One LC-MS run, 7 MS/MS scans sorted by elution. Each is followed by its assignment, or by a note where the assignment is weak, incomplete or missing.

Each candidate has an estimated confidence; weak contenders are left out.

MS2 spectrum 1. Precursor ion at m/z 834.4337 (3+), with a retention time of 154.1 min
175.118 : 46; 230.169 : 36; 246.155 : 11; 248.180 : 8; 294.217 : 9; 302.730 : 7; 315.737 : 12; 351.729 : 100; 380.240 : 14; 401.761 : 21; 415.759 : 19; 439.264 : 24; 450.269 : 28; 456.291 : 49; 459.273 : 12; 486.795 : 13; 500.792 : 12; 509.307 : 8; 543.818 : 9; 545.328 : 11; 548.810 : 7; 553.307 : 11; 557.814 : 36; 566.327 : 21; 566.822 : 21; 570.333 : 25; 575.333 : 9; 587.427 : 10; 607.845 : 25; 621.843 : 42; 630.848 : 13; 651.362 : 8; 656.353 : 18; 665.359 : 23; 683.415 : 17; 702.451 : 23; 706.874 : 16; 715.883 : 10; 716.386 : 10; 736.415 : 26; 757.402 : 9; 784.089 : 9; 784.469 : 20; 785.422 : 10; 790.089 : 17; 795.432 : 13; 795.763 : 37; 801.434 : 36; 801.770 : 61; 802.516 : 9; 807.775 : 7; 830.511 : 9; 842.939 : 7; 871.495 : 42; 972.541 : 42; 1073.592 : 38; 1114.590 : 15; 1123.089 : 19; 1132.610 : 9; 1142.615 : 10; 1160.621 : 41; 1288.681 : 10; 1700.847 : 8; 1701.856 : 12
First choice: [TMT6plex]-K[TMT6plex]DGAS[Phospho]TNQSTTSTLNPLAR at M+1 (likely); alternatively [TMT6plex]-K[TMT6plex]DGAST[Phospho]NQSTTSTLNPLAR at M+1 (long shot)
Localization is not certain.
Assigned peaks, taking the likeliest candidate:
175.118 : 46 (y1); 230.169 : 36 (tag ion); 246.155 : 11 (y2); 248.180 : 8 (none); 294.217 : 9 (b1^2); 302.730 : 7 (none); 315.737 : 12 (none); 351.729 : 100 (b2^2); 380.240 : 14 (b3^2); 401.761 : 21 (none); 415.759 : 19 (b4^2); 439.264 : 24 (y4-NH3); 450.269 : 28 (b5-H3PO4^2); 456.291 : 49 (y4); 459.273 : 12 (none); 486.795 : 13 (none); 500.792 : 12 (b6-H3PO4^2); 509.307 : 8 (none); 543.818 : 9 (none); 545.328 : 11 (none); 548.810 : 7 (none); 553.307 : 11 (y5-NH3); 557.814 : 36 (b7-H3PO4^2); 566.327 : 21 (none); 566.822 : 21 (none); 570.333 : 25 (y5); 575.333 : 9 (none); 587.427 : 10 (b1); 607.845 : 25 (none); 621.843 : 42 (b8-H3PO4^2); 630.848 : 13 (none); 651.362 : 8 (none); 656.353 : 18 (none); 665.359 : 23 (b9-H3PO4^2); 683.415 : 17 (y6); 702.451 : 23 (b2); 706.874 : 16 (none); 715.883 : 10 (b10-H3PO4^2); 716.386 : 10 (b10-H3PO4^2 13C); 736.415 : 26 (none); 757.402 : 9 (none); 784.089 : 9 (none); 784.469 : 20 (y7); 785.422 : 10 (none); 790.089 : 17 (none); 795.432 : 13 (none); 795.763 : 37 (none); 801.434 : 36 (precursor-H3PO4^3); 801.770 : 61 (precursor-H3PO4^3 13C); 802.516 : 9 (a4); 807.775 : 7 (none); 830.511 : 9 (b4); 842.939 : 7 (none); 871.495 : 42 (y8); 972.541 : 42 (y9); 1073.592 : 38 (y10); 1114.590 : 15 (b18-H3PO4^2); 1123.089 : 19 (none); 1132.610 : 9 (none); 1142.615 : 10 (y11-H2O); 1160.621 : 41 (y11); 1288.681 : 10 (y12); 1700.847 : 8 (y17-H3PO4); 1701.856 : 12 (y17-H3PO4 13C)

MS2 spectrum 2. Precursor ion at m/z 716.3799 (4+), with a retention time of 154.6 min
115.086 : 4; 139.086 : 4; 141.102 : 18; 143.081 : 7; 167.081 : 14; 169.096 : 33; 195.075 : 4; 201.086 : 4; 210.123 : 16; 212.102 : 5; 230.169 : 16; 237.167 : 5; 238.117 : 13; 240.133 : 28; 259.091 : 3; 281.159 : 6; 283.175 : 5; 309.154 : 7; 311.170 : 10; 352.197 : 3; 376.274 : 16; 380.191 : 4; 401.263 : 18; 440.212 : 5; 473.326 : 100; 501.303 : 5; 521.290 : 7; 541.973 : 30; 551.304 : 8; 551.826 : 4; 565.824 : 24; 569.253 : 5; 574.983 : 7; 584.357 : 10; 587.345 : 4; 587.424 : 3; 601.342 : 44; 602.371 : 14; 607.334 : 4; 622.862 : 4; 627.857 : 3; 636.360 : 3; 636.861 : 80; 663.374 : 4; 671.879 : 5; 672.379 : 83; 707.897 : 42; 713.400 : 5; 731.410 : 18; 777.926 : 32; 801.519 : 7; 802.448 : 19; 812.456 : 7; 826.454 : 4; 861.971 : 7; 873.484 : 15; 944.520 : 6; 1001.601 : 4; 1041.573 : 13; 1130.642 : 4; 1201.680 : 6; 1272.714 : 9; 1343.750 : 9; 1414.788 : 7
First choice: [TMT6plex]-K[TMT6plex]VDAEEAAAAAS[Phospho]PAPAAAEEPK[TMT6plex] at M+1 (near certain)
Assigned peaks:
115.086 : 4 (internal-AA-CO); 139.086 : 4 (none); 141.102 : 18 (internal-PA-CO); 143.081 : 7 (internal-AA); 167.081 : 14 (none); 169.096 : 33 (internal-PA); 195.075 : 4 (none); 201.086 : 4 (internal-AE); 210.123 : 16 (none); 212.102 : 5 (none); 230.169 : 16 (tag ion); 237.167 : 5 (y2^2); 238.117 : 13 (none); 240.133 : 28 (internal-APA); 259.091 : 3 (internal-EE); 281.159 : 6 (none); 283.175 : 5 (none); 309.154 : 7 (none); 311.170 : 10 (internal-APAA); 352.197 : 3 (none); 376.274 : 16 (y1); 380.191 : 4 (none); 401.263 : 18 (b3^2); 440.212 : 5 (internal-PAAAE); 473.326 : 100 (y2); 501.303 : 5 (b5^2); 521.290 : 7 (y8^2); 541.973 : 30 (none); 551.304 : 8 (none); 551.826 : 4 (none); 565.824 : 24 (b6^2); 569.253 : 5 (internal-PAAAEE); 574.983 : 7 (none); 584.357 : 10 (y3-H2O); 587.345 : 4 (none); 587.424 : 3 (b1); 601.342 : 44 (b7^2); 602.371 : 14 (y3); 607.334 : 4 (none); 622.862 : 4 (none); 627.857 : 3 (b8-H2O^2); 636.360 : 3 (none); 636.861 : 80 (b8^2); 663.374 : 4 (b9-H2O^2); 671.879 : 5 (none); 672.379 : 83 (b9^2); 707.897 : 42 (b10^2); 713.400 : 5 (y4-H2O); 731.410 : 18 (y4); 777.926 : 32 (b12-H3PO4^2); 801.519 : 7 (b3); 802.448 : 19 (y5); 812.456 : 7 (none); 826.454 : 4 (b13-H3PO4^2); 861.971 : 7 (b14-H3PO4^2); 873.484 : 15 (y6); 944.520 : 6 (y7); 1001.601 : 4 (b5); 1041.573 : 13 (y8); 1130.642 : 4 (b6); 1201.680 : 6 (b7); 1272.714 : 9 (b8); 1343.750 : 9 (b9); 1414.788 : 7 (b10)

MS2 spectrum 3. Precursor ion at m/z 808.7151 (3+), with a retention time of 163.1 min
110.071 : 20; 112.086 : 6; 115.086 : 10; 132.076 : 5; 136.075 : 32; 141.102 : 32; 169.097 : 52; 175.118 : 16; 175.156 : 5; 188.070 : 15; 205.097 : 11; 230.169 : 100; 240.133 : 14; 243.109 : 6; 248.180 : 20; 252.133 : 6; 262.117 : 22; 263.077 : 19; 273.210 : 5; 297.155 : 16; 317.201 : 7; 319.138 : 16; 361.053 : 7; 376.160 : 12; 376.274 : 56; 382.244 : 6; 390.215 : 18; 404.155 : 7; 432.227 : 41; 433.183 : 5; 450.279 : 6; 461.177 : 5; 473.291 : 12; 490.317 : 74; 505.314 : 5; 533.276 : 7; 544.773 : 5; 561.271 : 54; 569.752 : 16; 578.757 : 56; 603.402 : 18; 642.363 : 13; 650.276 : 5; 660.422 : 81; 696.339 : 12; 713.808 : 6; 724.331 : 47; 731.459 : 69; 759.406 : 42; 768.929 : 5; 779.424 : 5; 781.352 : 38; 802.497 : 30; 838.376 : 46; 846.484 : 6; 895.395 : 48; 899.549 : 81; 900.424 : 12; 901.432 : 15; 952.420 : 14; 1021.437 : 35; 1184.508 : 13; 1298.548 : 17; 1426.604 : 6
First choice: [TMT6plex]-SDEYGGGGS[Phospho]YNQPAAGLNK[TMT6plex] at M+1 (near certain)
Assigned peaks:
110.071 : 20 (none); 112.086 : 6 (none); 115.086 : 10 (none); 132.076 : 5 (none); 136.075 : 32 (imm. Y); 141.102 : 32 (internal-PA-CO); 169.097 : 52 (internal-PA); 175.118 : 16 (none); 175.156 : 5 (none); 188.070 : 15 (none); 205.097 : 11 (none); 230.169 : 100 (tag ion); 240.133 : 14 (internal-PAA); 243.109 : 6 (internal-NQ); 248.180 : 20 (none); 252.133 : 6 (none); 262.117 : 22 (none); 263.077 : 19 (none); 273.210 : 5 (none); 297.155 : 16 (internal-QPA); 317.201 : 7 (b1); 319.138 : 16 (none); 361.053 : 7 (none); 376.160 : 12 (none); 376.274 : 56 (y1); 382.244 : 6 (none); 390.215 : 18 (none); 404.155 : 7 (none); 432.227 : 41 (b2); 433.183 : 5 (none); 450.279 : 6 (y7^2); 461.177 : 5 (none); 473.291 : 12 (y2-NH3); 490.317 : 74 (y2); 505.314 : 5 (none); 533.276 : 7 (a3); 544.773 : 5 (none); 561.271 : 54 (b3); 569.752 : 16 (none); 578.757 : 56 (none); 603.402 : 18 (y3); 642.363 : 13 (none); 650.276 : 5 (none); 660.422 : 81 (y4); 696.339 : 12 (a4); 713.808 : 6 (none); 724.331 : 47 (b4); 731.459 : 69 (y5); 759.406 : 42 (none); 768.929 : 5 (none); 779.424 : 5 (none); 781.352 : 38 (b5); 802.497 : 30 (y6); 838.376 : 46 (b6); 846.484 : 6 (none); 895.395 : 48 (b7); 899.549 : 81 (y7); 900.424 : 12 (none); 901.432 : 15 (none); 952.420 : 14 (b8); 1021.437 : 35 (b9-H3PO4); 1184.508 : 13 (b10-H3PO4); 1298.548 : 17 (b11-H3PO4); 1426.604 : 6 (b12-H3PO4)

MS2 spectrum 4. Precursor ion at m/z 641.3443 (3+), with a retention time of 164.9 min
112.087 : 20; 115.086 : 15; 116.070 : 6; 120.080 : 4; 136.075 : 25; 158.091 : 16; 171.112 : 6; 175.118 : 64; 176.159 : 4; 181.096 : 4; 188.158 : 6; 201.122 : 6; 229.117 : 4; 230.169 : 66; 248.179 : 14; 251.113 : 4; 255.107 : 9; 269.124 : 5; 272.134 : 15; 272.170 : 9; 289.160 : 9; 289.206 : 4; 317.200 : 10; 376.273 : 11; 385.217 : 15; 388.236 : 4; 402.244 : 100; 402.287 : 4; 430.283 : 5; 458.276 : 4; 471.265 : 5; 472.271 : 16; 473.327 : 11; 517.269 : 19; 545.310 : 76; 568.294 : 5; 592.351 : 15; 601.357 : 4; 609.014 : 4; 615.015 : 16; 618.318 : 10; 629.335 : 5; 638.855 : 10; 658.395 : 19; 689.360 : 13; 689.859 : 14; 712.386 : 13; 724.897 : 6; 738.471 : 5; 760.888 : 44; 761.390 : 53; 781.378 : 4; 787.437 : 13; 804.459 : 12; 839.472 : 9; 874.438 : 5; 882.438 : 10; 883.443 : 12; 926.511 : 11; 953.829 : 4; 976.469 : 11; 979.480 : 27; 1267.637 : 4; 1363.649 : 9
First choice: [TMT6plex]-SLDIERPTYTN[Deamidated]LNR (near certain)
Assigned peaks:
112.087 : 20 (imm. R-NH3); 115.086 : 15 (none); 116.070 : 6 (none); 120.080 : 4 (none); 136.075 : 25 (imm. Y); 158.091 : 16 (y1-NH3); 171.112 : 6 (none); 175.118 : 64 (y1); 176.159 : 4 (none); 181.096 : 4 (none); 188.158 : 6 (none); 201.122 : 6 (internal-LD-CO); 229.117 : 4 (internal-LD); 230.169 : 66 (tag ion); 248.179 : 14 (none); 251.113 : 4 (none); 255.107 : 9 (none); 269.124 : 5 (none); 272.134 : 15 (y2-NH3); 272.170 : 9 (none); 289.160 : 9 (y2); 289.206 : 4 (a1); 317.200 : 10 (b1); 376.273 : 11 (none); 385.217 : 15 (y3-NH3); 388.236 : 4 (none); 402.244 : 100 (y3); 402.287 : 4 (a2); 430.283 : 5 (b2); 458.276 : 4 (none); 471.265 : 5 (none); 472.271 : 16 (b6^2); 473.327 : 11 (none); 517.269 : 19 (y4); 545.310 : 76 (b3); 568.294 : 5 (y9^2); 592.351 : 15 (none); 601.357 : 4 (none); 609.014 : 4 (none); 615.015 : 16 (none); 618.318 : 10 (y5); 629.335 : 5 (none); 638.855 : 10 (none); 658.395 : 19 (b4); 689.360 : 13 (y11^2); 689.859 : 14 (y11^2 13C); 712.386 : 13 (none); 724.897 : 6 (none); 738.471 : 5 (none); 760.888 : 44 (b11^2); 761.390 : 53 (b11^2 13C); 781.378 : 4 (y6); 787.437 : 13 (b5); 804.459 : 12 (none); 839.472 : 9 (none); 874.438 : 5 (none); 882.438 : 10 (none); 883.443 : 12 (none); 926.511 : 11 (b6-NH3); 953.829 : 4 (none); 976.469 : 11 (none); 979.480 : 27 (y8); 1267.637 : 4 (none); 1363.649 : 9 (none)

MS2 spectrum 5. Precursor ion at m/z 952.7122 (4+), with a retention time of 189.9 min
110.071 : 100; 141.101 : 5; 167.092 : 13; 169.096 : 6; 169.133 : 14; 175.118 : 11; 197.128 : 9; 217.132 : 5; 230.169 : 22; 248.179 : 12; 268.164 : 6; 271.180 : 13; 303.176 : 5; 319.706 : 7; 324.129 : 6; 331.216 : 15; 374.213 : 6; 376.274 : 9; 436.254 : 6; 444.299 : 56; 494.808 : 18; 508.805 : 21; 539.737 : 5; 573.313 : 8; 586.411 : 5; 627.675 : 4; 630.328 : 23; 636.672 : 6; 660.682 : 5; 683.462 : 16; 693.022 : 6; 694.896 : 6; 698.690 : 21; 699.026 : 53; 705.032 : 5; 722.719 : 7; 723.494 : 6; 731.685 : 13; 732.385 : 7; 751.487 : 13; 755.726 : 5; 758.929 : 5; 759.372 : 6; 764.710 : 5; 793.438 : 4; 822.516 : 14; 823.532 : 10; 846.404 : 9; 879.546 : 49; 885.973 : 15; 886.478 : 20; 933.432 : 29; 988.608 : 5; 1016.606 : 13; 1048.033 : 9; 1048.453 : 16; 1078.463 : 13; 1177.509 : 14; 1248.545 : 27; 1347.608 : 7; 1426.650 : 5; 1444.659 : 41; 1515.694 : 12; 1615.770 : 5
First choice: [TMT6plex]-TLPPLAGHPFGAQS[Phospho]GQHADVAPVAEDSSEGAQAAGR at M+2 (near certain)
Assigned peaks:
110.071 : 100 (imm. H); 141.101 : 5 (internal-AP-CO); 167.092 : 13 (none); 169.096 : 6 (internal-AP); 169.133 : 14 (internal-PV-CO); 175.118 : 11 (y1); 197.128 : 9 (internal-PV); 217.132 : 5 (none); 230.169 : 22 (tag ion); 248.179 : 12 (none); 268.164 : 6 (internal-VAP); 271.180 : 13 (none); 303.176 : 5 (y3); 319.706 : 7 (none); 324.129 : 6 (internal-HAD); 331.216 : 15 (b1); 374.213 : 6 (y4); 376.274 : 9 (none); 436.254 : 6 (internal-PPLAG); 444.299 : 56 (b2); 494.808 : 18 (none); 508.805 : 21 (b8^2); 539.737 : 5 (none); 573.313 : 8 (y6); 586.411 : 5 (none); 627.675 : 4 (none); 630.328 : 23 (y7); 636.672 : 6 (none); 660.682 : 5 (none); 683.462 : 16 (none); 693.022 : 6 (none); 694.896 : 6 (b12^2); 698.690 : 21 (none); 699.026 : 53 (none); 705.032 : 5 (none); 722.719 : 7 (none); 723.494 : 6 (a5); 731.685 : 13 (none); 732.385 : 7 (none); 751.487 : 13 (b5); 755.726 : 5 (none); 758.929 : 5 (b13^2); 759.372 : 6 (y8); 764.710 : 5 (none); 793.438 : 4 (b14-H3PO4^2); 822.516 : 14 (b6); 823.532 : 10 (none); 846.404 : 9 (y9); 879.546 : 49 (b7); 885.973 : 15 (b16-H3PO4^2); 886.478 : 20 (b16-H3PO4^2 13C); 933.432 : 29 (y10); 988.608 : 5 (a8); 1016.606 : 13 (b8); 1048.033 : 9 (none); 1048.453 : 16 (y11); 1078.463 : 13 (none); 1177.509 : 14 (y12); 1248.545 : 27 (y13); 1347.608 : 7 (y14); 1426.650 : 5 (y15-H2O); 1444.659 : 41 (y15); 1515.694 : 12 (y16); 1615.770 : 5 (none)

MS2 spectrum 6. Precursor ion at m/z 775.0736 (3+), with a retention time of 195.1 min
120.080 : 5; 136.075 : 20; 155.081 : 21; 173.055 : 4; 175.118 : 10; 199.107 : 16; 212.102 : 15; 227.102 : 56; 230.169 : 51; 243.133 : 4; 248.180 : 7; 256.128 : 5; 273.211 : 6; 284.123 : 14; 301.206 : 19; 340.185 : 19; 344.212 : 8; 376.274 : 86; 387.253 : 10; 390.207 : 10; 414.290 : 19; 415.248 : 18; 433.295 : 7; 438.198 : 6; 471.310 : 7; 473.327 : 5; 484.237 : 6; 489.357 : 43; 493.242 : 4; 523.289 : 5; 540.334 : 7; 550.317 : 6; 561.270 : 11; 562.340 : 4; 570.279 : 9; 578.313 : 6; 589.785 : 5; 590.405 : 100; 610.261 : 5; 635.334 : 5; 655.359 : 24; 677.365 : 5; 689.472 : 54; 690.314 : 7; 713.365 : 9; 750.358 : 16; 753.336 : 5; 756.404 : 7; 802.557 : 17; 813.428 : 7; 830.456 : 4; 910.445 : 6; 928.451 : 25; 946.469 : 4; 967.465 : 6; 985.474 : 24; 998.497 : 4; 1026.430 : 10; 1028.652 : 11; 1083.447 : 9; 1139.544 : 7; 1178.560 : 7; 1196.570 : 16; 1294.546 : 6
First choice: [TMT6plex]-ALGS[Phospho]DTGDGPGGPELVTIK[TMT6plex] at M+1 (near certain)
Assigned peaks:
120.080 : 5 (none); 136.075 : 20 (none); 155.081 : 21 (internal-GP); 173.055 : 4 (internal-GD); 175.118 : 10 (none); 199.107 : 16 (internal-PE-CO); 212.102 : 15 (internal-GPG); 227.102 : 56 (internal-PE); 230.169 : 51 (tag ion); 243.133 : 4 (internal-EL); 248.180 : 7 (none); 256.128 : 5 (none); 273.211 : 6 (a1); 284.123 : 14 (internal-GPE); 301.206 : 19 (b1); 340.185 : 19 (internal-PEL); 344.212 : 8 (none); 376.274 : 86 (y1); 387.253 : 10 (none); 390.207 : 10 (none); 414.290 : 19 (b2); 415.248 : 18 (none); 433.295 : 7 (none); 438.198 : 6 (internal-PGGPE); 471.310 : 7 (b3); 473.327 : 5 (none); 484.237 : 6 (none); 489.357 : 43 (y2); 493.242 : 4 (none); 523.289 : 5 (none); 540.334 : 7 (b4-H3PO4); 550.317 : 6 (none); 561.270 : 11 (none); 562.340 : 4 (none); 570.279 : 9 (none); 578.313 : 6 (none); 589.785 : 5 (none); 590.405 : 100 (y3); 610.261 : 5 (none); 635.334 : 5 (none); 655.359 : 24 (b5-H3PO4); 677.365 : 5 (none); 689.472 : 54 (y4); 690.314 : 7 (none); 713.365 : 9 (none); 750.358 : 16 (none); 753.336 : 5 (b5); 756.404 : 7 (b6-H3PO4); 802.557 : 17 (y5); 813.428 : 7 (b7-H3PO4); 830.456 : 4 (none); 910.445 : 6 (none); 928.451 : 25 (b8-H3PO4); 946.469 : 4 (none); 967.465 : 6 (none); 985.474 : 24 (b9-H3PO4); 998.497 : 4 (none); 1026.430 : 10 (b8); 1028.652 : 11 (y7); 1083.447 : 9 (b9); 1139.544 : 7 (b11-H3PO4); 1178.560 : 7 (none); 1196.570 : 16 (b12-H3PO4); 1294.546 : 6 (b12)

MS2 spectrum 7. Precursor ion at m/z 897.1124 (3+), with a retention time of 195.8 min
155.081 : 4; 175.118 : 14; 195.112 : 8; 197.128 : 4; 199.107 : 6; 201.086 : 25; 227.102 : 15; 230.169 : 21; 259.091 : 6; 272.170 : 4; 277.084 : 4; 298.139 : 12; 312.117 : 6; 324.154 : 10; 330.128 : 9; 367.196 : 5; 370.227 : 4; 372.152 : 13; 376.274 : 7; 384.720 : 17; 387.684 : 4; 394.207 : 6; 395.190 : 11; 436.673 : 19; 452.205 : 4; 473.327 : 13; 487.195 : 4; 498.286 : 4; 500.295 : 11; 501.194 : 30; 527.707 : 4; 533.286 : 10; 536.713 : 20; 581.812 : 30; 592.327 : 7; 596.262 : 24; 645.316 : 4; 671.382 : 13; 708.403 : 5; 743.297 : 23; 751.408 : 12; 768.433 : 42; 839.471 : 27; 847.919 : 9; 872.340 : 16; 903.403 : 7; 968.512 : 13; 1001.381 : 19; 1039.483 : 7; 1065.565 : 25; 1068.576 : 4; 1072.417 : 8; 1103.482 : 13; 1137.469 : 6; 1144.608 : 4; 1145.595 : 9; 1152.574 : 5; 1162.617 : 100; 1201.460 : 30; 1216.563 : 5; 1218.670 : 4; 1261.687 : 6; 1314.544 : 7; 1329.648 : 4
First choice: [TMT6plex]-S[Phospho]AQM[Oxidation]EEAELLVPPEAPPAQLSR at M+1 (near certain)
Assigned peaks:
155.081 : 4 (none); 175.118 : 14 (y1); 195.112 : 8 (internal-PP); 197.128 : 4 (internal-VP); 199.107 : 6 (internal-PE-CO); 201.086 : 25 (internal-EA); 227.102 : 15 (internal-PE); 230.169 : 21 (tag ion); 259.091 : 6 (internal-EE); 272.170 : 4 (none); 277.084 : 4 (internal-M[Oxidation]E); 298.139 : 12 (internal-PEA); 312.117 : 6 (internal-EEA-H2O); 324.154 : 10 (internal-PPE); 330.128 : 9 (internal-EEA); 367.196 : 5 (none); 370.227 : 4 (b2-H3PO4); 372.152 : 13 (none); 376.274 : 7 (none); 384.720 : 17 (y7^2); 387.684 : 4 (none); 394.207 : 6 (internal-PPAQ); 395.190 : 11 (internal-PPEA); 436.673 : 19 (none); 452.205 : 4 (none); 473.327 : 13 (none); 487.195 : 4 (none); 498.286 : 4 (b3-H3PO4); 500.295 : 11 (none); 501.194 : 30 (none); 527.707 : 4 (none); 533.286 : 10 (y10^2); 536.713 : 20 (none); 581.812 : 30 (y11^2); 592.327 : 7 (none); 596.262 : 24 (b3); 645.316 : 4 (b4-H3PO4); 671.382 : 13 (y6); 708.403 : 5 (none); 743.297 : 23 (b4); 751.408 : 12 (y7-NH3); 768.433 : 42 (y7); 839.471 : 27 (y8); 847.919 : 9 (none); 872.340 : 16 (b5); 903.403 : 7 (b6-H3PO4); 968.512 : 13 (y9); 1001.381 : 19 (b6); 1039.483 : 7 (none); 1065.565 : 25 (y10); 1068.576 : 4 (none); 1072.417 : 8 (b7); 1103.482 : 13 (b8-H3PO4); 1137.469 : 6 (b8-CH4SO); 1144.608 : 4 (y11-H2O); 1145.595 : 9 (y11-NH3); 1152.574 : 5 (none); 1162.617 : 100 (y11); 1201.460 : 30 (b8); 1216.563 : 5 (b9-H3PO4); 1218.670 : 4 (none); 1261.687 : 6 (y12); 1314.544 : 7 (b9); 1329.648 : 4 (b10-H3PO4)

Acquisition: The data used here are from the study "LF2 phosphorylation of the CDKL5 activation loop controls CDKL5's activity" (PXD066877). The biological source of the sample is Chlamydomonas reinhardtii. Sample conditions: method: TMT 6-plex, Q Exactive Plus. Enzyme: trypsin. How were the ions fragmented? By HCD.